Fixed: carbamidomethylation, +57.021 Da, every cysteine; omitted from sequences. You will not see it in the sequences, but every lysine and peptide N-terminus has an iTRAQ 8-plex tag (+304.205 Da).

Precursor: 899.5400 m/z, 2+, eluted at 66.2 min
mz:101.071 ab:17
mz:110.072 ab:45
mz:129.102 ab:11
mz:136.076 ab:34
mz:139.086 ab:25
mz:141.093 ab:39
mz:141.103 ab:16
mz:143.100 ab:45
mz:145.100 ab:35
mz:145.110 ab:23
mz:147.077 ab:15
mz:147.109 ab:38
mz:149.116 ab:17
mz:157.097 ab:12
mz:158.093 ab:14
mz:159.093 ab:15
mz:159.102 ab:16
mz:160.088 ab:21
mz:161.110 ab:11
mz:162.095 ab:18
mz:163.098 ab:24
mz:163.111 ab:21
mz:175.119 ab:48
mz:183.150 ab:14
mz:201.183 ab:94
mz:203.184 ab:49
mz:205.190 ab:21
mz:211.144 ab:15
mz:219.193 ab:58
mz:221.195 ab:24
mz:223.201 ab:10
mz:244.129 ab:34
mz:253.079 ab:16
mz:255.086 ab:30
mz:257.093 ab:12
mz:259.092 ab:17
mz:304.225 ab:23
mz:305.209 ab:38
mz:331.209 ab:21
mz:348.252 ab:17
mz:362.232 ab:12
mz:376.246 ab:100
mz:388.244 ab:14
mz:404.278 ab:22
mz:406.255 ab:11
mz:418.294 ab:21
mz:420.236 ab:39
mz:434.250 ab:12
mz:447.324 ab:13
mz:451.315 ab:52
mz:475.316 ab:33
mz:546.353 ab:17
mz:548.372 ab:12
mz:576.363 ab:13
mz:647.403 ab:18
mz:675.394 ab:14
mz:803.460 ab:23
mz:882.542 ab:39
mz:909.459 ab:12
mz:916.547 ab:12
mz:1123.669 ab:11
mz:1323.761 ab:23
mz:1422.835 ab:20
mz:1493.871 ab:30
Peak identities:
imm Q	101.071
y_1-NH3	158.093
y_1	175.119
y_3	331.209
a_1	348.252
b_1	376.246
a_2	447.324
b_2	475.316
b_3	546.353
a_4	647.403
b_4	675.394
b_5	803.460
y_8	882.542
b_6	916.547
y_10	1123.669
y_12	1323.761
y_13	1422.835
Proposed sequence: AVAEQIPLLVQ[Deamidated]GVR, 95%
PTMs: deamidation on Q11; Molecular formula: C74[13C]7H140N21[15N]O23; Calculated monoisotopic mass: 1797.0667 Da; Share of listed intensity explained: 27%; Bonds covered: 8 of 13; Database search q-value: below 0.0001; Precursor neutral mass: 1797.065 Da; Stretches of unproven order: P7-Q11, G12-V13

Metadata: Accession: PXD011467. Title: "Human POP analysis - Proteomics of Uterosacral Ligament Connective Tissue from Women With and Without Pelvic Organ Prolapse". Sample organism: Homo sapiens. Sample details: material: uterosacral ligament connective tissue. Protein cleavage by trypsin. Tandem mass spectra were obtained on Q Exactive.